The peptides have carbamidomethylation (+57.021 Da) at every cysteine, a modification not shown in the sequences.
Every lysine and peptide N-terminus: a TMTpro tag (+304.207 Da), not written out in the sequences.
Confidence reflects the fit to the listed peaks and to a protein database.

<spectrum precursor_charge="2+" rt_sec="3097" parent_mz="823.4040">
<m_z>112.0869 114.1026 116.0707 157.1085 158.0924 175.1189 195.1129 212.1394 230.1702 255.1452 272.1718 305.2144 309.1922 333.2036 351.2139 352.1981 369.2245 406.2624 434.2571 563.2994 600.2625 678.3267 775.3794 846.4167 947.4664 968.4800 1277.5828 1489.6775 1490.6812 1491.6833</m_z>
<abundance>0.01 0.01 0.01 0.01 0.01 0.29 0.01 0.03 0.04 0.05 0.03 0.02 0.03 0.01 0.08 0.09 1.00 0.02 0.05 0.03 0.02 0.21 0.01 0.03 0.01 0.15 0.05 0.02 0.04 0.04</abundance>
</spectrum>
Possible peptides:
#1 EEDPATGTGDPPR, probability 99%
Modified residues: only the fixed ones | Chemical formula: C62[13C]7H109N17[15N]2O27 | Calculated monoisotopic mass: 1644.7916 Da | Precursor error: +1.1 ppm | Share of listed intensity explained: 89% | From protein: Ubiquitin carboxyl-terminal hydrolase 5 (USP5, P45974) | Precursor neutral mass: 1644.793 Da | Residues whose order the peaks leave open: G7-D10
Explained peaks: immonium R-NH3 112.09 | y1-H2O 157.11 | y1-NH3 158.09 | y1 175.12 | internal-PP 195.11 | y2-NH3 255.15 | y2 272.17 | tag ion 305.21 | y3-H2O 351.21 | y3-NH3 352.20 | y3 369.22 | a1 406.26 | b1 434.26 | b2 563.30 | b3 678.33 | b4 775.38 | b5 846.42 | b6 947.47 | y10 968.48 | b10 1277.58

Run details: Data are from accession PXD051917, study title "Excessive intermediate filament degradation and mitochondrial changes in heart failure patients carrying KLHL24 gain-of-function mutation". The biological material was derived from Homo sapiens. Protease used: trypsin. Instrument = Orbitrap Exploris 480; fragmentation = HCD.